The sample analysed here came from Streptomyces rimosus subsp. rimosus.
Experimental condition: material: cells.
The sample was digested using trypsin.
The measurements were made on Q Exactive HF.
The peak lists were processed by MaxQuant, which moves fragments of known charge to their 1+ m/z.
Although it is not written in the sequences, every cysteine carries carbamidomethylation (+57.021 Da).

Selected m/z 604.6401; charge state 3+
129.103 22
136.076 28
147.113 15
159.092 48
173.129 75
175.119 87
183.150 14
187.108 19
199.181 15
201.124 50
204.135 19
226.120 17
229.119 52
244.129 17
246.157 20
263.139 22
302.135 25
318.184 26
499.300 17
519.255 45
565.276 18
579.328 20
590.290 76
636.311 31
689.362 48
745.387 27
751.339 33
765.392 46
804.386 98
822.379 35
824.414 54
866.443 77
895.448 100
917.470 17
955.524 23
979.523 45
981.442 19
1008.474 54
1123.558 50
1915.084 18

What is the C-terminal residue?
Arginine, written R.

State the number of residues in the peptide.
A total of 16 residues.

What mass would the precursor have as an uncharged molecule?
Neutral mass = 3 × (m/z − 1.00728) = 1810.898 Da.

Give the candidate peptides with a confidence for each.
LDRPPMNALDVATQDR
How sure: very high

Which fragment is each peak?
y1 = 175.12; y4 = 519.26; y5 = 590.29; y6 = 689.36; y7 = 804.39; y8 = 917.47; b2 = 229.12; b5 = 579.33; b7 = 824.41; b8 = 895.45; b10 = 1123.56; a2 = 201.12

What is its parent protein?
Enoyl-CoA hydratase echA8 (echA3, A0ABY3YXT7), residues 16 to 31.

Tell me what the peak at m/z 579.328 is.
The ion at m/z 579.328 is b5, corresponding to the first 5 residues (LDRPP), charge 1+.

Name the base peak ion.
The peak at m/z 895.448 is b8: the first 8 residues (LDRPPMNA), charge 1+.